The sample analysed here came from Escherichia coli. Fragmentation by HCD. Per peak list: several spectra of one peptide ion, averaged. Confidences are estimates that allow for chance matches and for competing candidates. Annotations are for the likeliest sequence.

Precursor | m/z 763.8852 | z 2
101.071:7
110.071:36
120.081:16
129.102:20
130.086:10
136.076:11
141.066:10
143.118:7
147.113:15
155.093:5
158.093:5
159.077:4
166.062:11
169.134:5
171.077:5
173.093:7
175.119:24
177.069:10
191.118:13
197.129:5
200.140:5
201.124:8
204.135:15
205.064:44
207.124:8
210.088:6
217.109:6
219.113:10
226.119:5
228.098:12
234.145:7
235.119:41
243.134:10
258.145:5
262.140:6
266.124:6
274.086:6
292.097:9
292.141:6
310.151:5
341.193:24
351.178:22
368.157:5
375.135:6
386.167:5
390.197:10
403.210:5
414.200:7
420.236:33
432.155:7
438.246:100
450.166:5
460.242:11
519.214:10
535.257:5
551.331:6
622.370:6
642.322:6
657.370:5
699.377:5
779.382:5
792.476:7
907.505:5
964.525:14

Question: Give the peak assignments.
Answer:
110.071	H immonium
129.102	y1-H2O
130.086	y1-NH3
141.066	b2-CH4SO
147.113	y1
159.077	int. TG
177.069	a2
204.135	y2
205.064	b2
207.124	int. PH-CO
228.098	b3-CH4SO
235.119	int. PH
274.086	b3-H2O
292.097	b3
292.141	int. PHG
341.193	y3
375.135	b4-H2O
386.167	b5-CH4SO
420.236	y4-H2O
432.155	b5-H2O
438.246	y4
450.166	b5
551.331	y5
622.370	y6
792.476	y8
907.505	y9
964.525	y10

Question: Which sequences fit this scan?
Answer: M(+15.99)GSTGIGN(+0.98)GIAIPHGK
Estimated confidence: 0.99

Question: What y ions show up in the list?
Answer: y1, y2, y3, y4, y5, y6, y8, y9 and y10.

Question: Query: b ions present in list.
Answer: b2, b3 and b5.

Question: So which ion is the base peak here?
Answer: m/z 438.246 is labelled y4, which refers to the last 4 residues (PHGK), charge 1+.